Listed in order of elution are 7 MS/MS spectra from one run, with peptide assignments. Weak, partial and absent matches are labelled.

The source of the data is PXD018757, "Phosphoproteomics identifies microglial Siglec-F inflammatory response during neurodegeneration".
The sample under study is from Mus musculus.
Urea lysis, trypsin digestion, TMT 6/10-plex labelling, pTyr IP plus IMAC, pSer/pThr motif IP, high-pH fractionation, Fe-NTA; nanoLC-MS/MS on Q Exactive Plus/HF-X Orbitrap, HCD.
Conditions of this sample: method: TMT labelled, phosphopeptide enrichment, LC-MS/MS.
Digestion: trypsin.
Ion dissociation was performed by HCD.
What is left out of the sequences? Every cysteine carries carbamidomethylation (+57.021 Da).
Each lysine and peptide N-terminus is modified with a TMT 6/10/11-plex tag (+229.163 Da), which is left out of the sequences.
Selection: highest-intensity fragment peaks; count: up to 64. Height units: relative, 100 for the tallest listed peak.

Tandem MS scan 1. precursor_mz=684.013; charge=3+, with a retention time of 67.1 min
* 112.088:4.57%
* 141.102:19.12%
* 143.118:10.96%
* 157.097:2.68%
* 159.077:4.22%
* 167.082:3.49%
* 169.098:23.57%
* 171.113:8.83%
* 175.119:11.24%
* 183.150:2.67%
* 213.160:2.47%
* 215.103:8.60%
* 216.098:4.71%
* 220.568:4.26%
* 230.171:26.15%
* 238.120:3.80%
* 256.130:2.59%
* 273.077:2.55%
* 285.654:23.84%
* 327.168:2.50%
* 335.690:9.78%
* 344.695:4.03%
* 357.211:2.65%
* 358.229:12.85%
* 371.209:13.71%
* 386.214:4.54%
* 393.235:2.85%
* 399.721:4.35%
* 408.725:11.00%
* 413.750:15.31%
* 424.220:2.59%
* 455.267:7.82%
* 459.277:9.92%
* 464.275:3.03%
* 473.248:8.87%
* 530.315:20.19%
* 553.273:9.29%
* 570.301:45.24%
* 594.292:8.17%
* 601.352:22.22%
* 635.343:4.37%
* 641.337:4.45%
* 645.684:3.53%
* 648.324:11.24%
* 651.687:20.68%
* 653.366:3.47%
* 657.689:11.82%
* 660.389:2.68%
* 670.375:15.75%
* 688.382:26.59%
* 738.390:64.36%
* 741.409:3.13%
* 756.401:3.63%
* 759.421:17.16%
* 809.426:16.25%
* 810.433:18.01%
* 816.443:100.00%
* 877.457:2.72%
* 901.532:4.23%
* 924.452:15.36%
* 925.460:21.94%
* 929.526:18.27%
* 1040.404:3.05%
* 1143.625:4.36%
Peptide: QTAASAGLVDAPAPSAAS(ph)R - 0.75; alternatively QTAASAGLVDAPAPS(ph)AASR - 0.25
Species: Mus musculus
Peak annotations, assuming the first: y1 (175.119), b1 (358.229), b2 (459.277), b3 (530.315), b4 (601.352), b5 (688.382), b6 (759.421), b7 (816.443), b8 (929.526), b10 (1143.625), y4-H3PO4 (386.214), y5-H3PO4 (473.248), y6-H3PO4 (570.301), y6-H3PO4++ (285.654), y7-H3PO4 (641.337), y8-H3PO4 (738.390), y9-H3PO4 (809.426), y10-H3PO4 (924.452), b5-H2O (670.375), b6-H2O (741.409), a5 (660.389), a8 (901.532), int. AP-CO (141.102), int. GL-CO (143.118), int. AS (159.077), int. AP (169.098), int. GL (171.113), int. LV (213.160), int. VD (215.103), int. SAG (216.098), int. APS-H2O (238.120), int. APS (256.130), int. APSA (327.168), int. PAPSA (424.220), R-NH3 immonium (112.088), whole tag (230.171)

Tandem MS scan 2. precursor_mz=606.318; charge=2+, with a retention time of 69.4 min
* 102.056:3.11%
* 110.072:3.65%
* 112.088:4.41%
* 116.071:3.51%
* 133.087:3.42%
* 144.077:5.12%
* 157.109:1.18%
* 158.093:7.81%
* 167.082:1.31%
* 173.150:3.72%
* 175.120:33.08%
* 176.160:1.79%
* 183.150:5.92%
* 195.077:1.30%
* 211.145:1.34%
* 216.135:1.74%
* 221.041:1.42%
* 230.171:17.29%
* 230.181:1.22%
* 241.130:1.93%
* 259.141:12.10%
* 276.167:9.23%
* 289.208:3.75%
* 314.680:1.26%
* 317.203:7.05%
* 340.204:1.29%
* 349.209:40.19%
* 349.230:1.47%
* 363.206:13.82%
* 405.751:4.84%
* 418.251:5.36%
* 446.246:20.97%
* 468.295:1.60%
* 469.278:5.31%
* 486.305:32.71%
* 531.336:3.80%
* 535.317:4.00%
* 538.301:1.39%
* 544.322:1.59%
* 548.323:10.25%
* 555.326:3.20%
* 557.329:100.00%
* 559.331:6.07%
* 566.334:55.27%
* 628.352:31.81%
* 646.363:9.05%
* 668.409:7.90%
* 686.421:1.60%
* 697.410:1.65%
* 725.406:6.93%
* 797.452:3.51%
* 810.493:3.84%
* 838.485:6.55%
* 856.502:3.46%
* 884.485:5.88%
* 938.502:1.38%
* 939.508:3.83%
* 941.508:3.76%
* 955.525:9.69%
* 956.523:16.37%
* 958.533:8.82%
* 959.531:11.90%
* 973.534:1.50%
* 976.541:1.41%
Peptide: SELS(ph)PITR - 0.99
Mods: phosphorylation on S4
Elemental formula: C46[13C]4H88N12[15N]O19P
Monoisotopic mass: 1210.6162 Da
Species: Mus musculus
Peak annotations: y1 (175.120), y2 (276.167), y4 (486.305), b1 (317.203), b2 (446.246), b3 (559.331), y1-H2O (157.109), y1-NH3 (158.093), y2-NH3 (259.141), y4-H2O (468.295), y4-NH3 (469.278), y5-H3PO4 (555.326), y6-H3PO4 (668.409), y7-H3PO4 (797.452), b4-H3PO4 (628.352), b5-H3PO4 (725.406), b6-H3PO4 (838.485), a1 (289.208), a2 (418.251), a3 (531.336), parent-H3PO4++ (557.329), int. PI-CO (183.150), int. PI (211.145), E immonium (102.056), R-NH3 immonium (112.088), whole tag (230.171)

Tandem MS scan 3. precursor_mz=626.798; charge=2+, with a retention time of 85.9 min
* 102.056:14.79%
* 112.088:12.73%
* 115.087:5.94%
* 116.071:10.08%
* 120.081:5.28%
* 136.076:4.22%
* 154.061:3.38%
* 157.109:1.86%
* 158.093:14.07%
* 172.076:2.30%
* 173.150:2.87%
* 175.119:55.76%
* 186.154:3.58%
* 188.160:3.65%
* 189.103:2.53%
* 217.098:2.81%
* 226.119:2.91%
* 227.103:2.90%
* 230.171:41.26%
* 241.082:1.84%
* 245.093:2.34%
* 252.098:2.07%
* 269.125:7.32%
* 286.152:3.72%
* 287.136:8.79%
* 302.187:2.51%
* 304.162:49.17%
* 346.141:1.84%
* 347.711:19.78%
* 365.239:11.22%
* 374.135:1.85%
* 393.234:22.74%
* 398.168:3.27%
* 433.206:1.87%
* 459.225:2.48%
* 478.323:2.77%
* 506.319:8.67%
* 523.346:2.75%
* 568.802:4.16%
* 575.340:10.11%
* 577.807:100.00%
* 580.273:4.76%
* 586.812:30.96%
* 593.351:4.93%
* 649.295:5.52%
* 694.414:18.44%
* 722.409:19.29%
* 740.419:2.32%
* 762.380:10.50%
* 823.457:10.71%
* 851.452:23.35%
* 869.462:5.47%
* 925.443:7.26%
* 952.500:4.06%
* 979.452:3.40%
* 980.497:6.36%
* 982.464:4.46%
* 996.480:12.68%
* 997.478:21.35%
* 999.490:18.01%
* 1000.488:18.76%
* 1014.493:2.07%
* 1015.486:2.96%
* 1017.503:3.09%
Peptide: YIS(ph)FEER - 0.99
Mods: phosphorylation on S3
Elemental formula: C51[13C]4H83N11[15N]O19P
Monoisotopic mass: 1251.5740 Da
Species: Mus musculus
Peak annotations: y1 (175.119), y2 (304.162), y3 (433.206), y4 (580.273), b1 (393.234), b2 (506.319), y1-H2O (157.109), y1-NH3 (158.093), y2-H2O (286.152), y2-NH3 (287.136), y5-H3PO4 (649.295), y6-H3PO4 (762.380), b3-H3PO4 (575.340), b4-H3PO4 (722.409), b5-H3PO4 (851.452), b6-H3PO4 (980.497), a1 (365.239), a2 (478.323), parent-H3PO4++ (577.807), E immonium (102.056), R-NH3 immonium (112.088), F immonium (120.081), Y immonium (136.076), whole tag (230.171)

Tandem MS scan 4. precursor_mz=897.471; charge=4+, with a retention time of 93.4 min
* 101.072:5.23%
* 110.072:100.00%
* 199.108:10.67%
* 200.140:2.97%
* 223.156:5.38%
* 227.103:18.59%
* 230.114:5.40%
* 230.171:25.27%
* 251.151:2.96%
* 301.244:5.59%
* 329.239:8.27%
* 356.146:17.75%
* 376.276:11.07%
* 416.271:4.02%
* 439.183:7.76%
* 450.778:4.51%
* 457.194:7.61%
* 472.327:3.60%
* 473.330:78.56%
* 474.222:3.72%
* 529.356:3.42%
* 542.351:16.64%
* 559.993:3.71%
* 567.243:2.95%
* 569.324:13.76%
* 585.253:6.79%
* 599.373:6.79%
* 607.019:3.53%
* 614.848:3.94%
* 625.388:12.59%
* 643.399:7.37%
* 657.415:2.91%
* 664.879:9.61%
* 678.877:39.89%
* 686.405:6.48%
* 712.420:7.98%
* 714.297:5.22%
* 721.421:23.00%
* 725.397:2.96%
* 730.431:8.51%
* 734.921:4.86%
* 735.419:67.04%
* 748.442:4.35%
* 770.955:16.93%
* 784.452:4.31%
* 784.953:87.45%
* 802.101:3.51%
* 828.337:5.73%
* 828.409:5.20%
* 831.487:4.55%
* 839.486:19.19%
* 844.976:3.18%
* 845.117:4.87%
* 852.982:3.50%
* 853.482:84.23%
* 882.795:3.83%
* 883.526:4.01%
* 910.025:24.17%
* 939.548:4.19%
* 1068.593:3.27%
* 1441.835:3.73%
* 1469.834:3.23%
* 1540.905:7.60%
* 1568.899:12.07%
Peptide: VSIQSRPGSSQLVHIPEETQENISTS(ph)PK - 0.95
Mods: phosphorylation on S26
Elemental formula: C145[13C]8H255N40[15N]2O54P
Monoisotopic mass: 3585.8446 Da
Species: Mus musculus
Peak annotations: y1 (376.276), y2 (473.330), y5 (828.409), b1 (329.239), b2 (416.271), b3 (529.356), b4 (657.415), b6++ (450.778), b10++ (614.848), b11++ (678.877), b12 (1469.834), b12++ (735.419), b13 (1568.899), b13++ (784.953), b14++ (853.482), b14+++ (569.324), b15++ (910.025), b15+++ (607.019), b18+++ (725.397), b22+++ (882.795), y3-H3PO4 (542.351), y4-H3PO4 (643.399), y5-H3PO4 (730.431), b6-NH3 (883.526), b14-NH3++ (844.976), a1 (301.244), a12 (1441.835), a13 (1540.905), int. PE-CO (199.108), int. HI-CO (223.156), int. PE (227.103), int. TQ (230.114), int. HI (251.151), int. PEE (356.146), int. PEET (457.194), int. PEETQ (585.253), int. PEETQE (714.297), Q immonium (101.072), H immonium (110.072), whole tag (230.171)

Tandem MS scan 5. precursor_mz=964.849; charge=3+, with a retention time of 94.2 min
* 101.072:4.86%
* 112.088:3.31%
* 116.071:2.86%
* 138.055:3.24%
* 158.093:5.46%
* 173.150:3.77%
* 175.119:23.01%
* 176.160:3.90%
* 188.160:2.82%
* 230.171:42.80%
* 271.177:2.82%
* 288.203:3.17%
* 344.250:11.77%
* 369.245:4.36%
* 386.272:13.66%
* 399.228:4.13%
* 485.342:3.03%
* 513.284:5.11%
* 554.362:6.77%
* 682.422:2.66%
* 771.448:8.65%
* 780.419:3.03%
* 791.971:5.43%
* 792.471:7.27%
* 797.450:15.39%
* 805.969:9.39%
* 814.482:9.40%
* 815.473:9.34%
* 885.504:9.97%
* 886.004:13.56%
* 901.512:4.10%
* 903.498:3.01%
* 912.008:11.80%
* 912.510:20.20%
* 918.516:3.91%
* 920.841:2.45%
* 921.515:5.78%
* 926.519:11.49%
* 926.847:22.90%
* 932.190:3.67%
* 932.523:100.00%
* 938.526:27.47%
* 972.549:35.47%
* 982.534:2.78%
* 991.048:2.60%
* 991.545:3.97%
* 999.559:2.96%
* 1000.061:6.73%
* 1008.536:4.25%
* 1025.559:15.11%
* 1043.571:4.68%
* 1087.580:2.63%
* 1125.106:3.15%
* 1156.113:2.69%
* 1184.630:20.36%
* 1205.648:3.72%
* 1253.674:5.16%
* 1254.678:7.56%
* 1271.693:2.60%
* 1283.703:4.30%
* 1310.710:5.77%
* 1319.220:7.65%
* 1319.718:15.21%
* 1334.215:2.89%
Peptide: RVS(ph)QDLDVEKPDASPTSLQLR - 0.99
Mods: phosphorylation on S3
Elemental formula: C115[13C]8H209N32[15N]2O43P
Monoisotopic mass: 2891.5159 Da
Species: Mus musculus
Peak annotations: y1 (175.119), y2 (288.203), y7 (814.482), y8 (901.512), y9 (972.549), y10 (1087.580), y11 (1184.630), y12++ (771.448), y14++ (885.504), y16++ (999.559), b1 (386.272), b2 (485.342), y1-NH3 (158.093), y2-NH3 (271.177), b3-H3PO4 (554.362), b4-H3PO4 (682.422), b5-H3PO4 (797.450), b7-H3PO4 (1025.559), b7-H3PO4++ (513.284), b9-H3PO4 (1253.674), b10-H3PO4++ (805.969), b12-H3PO4++ (912.008), b14-H3PO4++ (991.048), parent-H3PO4+++ (932.190), Q immonium (101.072), R-NH3 immonium (112.088), whole tag (230.171), y14++ isotope (886.004), b12-H3PO4++ isotope (912.510), b14-H3PO4++ isotope (991.545), y16++ isotope (1000.061), b9-H3PO4 isotope (1254.678)

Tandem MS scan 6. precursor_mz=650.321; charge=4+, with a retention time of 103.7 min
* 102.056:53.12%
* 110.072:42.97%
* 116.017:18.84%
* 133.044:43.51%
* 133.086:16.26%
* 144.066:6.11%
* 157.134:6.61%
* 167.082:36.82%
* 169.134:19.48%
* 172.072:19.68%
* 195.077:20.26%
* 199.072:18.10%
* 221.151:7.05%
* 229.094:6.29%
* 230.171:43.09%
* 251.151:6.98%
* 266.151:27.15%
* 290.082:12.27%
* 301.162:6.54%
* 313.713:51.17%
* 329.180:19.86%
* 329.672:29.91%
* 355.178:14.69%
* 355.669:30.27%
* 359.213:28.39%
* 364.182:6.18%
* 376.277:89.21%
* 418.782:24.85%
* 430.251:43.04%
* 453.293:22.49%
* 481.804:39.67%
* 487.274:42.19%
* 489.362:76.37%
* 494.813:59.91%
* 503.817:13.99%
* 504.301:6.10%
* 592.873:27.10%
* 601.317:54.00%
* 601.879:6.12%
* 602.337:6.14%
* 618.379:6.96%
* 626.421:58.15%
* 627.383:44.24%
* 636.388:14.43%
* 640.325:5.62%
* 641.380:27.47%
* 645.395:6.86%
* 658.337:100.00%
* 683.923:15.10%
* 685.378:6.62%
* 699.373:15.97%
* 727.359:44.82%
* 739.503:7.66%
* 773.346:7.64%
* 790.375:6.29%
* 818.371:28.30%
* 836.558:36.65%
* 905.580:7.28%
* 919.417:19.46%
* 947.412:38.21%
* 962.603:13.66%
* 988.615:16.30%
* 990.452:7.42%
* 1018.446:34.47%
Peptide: EAGNGCEAIS(ph)PVTS(ph)PLHLK - 0.98
Mods: phosphorylation on S10 and phosphorylation on S14
Elemental formula: C100[13C]8H180N26[15N]2O39P2S
Monoisotopic mass: 2597.2368 Da
Species: Mus musculus
Peak annotations: y1 (376.277), y2 (489.362), y3 (626.421), y3++ (313.713), y4 (739.503), y5 (836.558), y5++ (418.782), y8++ (602.337), b1 (359.213), b2 (430.251), b3 (487.274), b4 (601.317), b5 (658.337), b6 (818.371), b7 (947.412), b8 (1018.446), y6-H3PO4 (905.580), y6-H3PO4++ (453.293), y7-H3PO4++ (503.817), y9-H3PO4++ (601.879), y10-H3PO4++ (685.378), b5-H2O (640.325), a6 (790.375), a7 (919.417), a8 (990.452), int. GN (172.072), int. GNG (229.094), int. LH (251.151), int. CE (290.082), E immonium (102.056), H immonium (110.072), C(cam) immonium (133.044), whole tag (230.171)

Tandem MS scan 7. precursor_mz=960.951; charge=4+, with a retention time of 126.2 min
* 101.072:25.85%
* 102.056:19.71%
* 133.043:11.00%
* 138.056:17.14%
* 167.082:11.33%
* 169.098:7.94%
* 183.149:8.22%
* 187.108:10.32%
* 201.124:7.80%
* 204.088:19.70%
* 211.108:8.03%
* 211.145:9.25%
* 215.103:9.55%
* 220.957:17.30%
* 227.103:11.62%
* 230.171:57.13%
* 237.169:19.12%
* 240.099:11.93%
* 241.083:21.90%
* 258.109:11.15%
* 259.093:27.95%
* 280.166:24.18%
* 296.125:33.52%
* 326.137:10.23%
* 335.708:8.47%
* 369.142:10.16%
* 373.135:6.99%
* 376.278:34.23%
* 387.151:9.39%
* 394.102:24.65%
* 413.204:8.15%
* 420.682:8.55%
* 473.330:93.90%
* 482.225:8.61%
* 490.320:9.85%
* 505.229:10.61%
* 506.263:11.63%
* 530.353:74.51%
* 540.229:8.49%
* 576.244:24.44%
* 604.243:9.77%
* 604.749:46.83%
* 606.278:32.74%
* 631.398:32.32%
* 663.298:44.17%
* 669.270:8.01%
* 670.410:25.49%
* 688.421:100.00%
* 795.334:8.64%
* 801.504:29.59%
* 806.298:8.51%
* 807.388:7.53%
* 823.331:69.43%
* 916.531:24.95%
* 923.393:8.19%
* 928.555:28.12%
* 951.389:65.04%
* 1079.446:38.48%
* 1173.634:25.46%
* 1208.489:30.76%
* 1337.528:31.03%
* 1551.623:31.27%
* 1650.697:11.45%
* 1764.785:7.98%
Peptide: DCTGCQQEEVDVLPES(ph)PLSDVGAEDIGTGPK - 0.80; alternatively DCTGCQQEEVDVLPESPLS(ph)DVGAEDIGTGPK - 0.15
Species: Mus musculus
Peak annotations, assuming the first: y1 (376.278), y2 (473.330), y2++ (237.169), y3 (530.353), y4 (631.398), y5 (688.421), y6 (801.504), y7 (916.531), y10 (1173.634), b2 (505.229), b3 (606.278), b4 (663.298), b5 (823.331), b6 (951.389), b7 (1079.446), b8 (1208.489), b9 (1337.528), b11 (1551.623), b12 (1650.697), y5-H2O (670.410), y5-H2O++ (335.708), a5 (795.334), a6 (923.393), int. LP-CO (183.149), int. VD-CO (187.108), int. LS (201.124), int. LP (211.145), int. VD (215.103), int. PE (227.103), int. QE-H2O (240.099), int. EE-H2O (241.083), int. QE (258.109), int. EE (259.093), int. QEE-H2O (369.142), int. GAED (373.135), int. QEE (387.151), int. PES(ph) (394.102), int. PLSD (413.204), int. PES(ph)PL (604.243), Q immonium (101.072), E immonium (102.056), C(cam) immonium (133.043), whole tag (230.171)